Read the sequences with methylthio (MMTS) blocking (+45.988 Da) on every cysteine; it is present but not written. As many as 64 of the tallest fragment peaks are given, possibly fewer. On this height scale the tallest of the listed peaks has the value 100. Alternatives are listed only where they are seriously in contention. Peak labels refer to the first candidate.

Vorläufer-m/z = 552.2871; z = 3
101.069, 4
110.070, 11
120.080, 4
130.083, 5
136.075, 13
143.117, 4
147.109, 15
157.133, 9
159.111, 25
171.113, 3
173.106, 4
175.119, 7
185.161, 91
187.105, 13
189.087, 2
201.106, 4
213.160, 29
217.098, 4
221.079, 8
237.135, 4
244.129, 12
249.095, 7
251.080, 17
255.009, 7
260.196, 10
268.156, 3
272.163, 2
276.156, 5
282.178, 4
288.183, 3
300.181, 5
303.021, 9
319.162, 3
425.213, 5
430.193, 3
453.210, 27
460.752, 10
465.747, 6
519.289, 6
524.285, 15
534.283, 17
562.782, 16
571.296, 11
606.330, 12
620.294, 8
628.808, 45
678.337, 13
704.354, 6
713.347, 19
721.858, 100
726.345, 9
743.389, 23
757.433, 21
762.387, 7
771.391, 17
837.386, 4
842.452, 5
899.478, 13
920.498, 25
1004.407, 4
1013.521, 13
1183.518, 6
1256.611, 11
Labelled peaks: 260.196 y2+, 519.289 y4+, 606.330 y5+, 743.389 y6+, 842.452 y7+, 899.478 y8+, 1013.521 y9+, 571.296 y10++, 1256.611 y11+, 628.808 y11++, 678.337 y12++, 721.858 y13++, 771.391 y14++, 213.160 b2+, 562.782 y10-NH3++, 620.294 y11-NH3++, 713.347 y13-NH3++, 762.387 y14-H2O++, 282.178 b3-H2O+, 185.161 a2+, 237.135 internal-VH, 430.193 internal-SVDQ, 101.069 Q immonium, 110.070 H immonium
Interpretation: IVSVDQNGVHSMQLK [good]
Modifications: none; Error: -6.9 ppm; Share of listed intensity explained: 58%; Cleavages seen: 12 of 14; Observed mass: 1653.839 Da

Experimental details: In terms of species, the sample is from Heligmosomoides polygyrus bakeri. Recorded for this sample: material: excretory-secretory products; time: L4 stage (6 days post infection). Digestion of the proteins employed trypsin. These spectra were measured on LTQ Orbitrap Elite.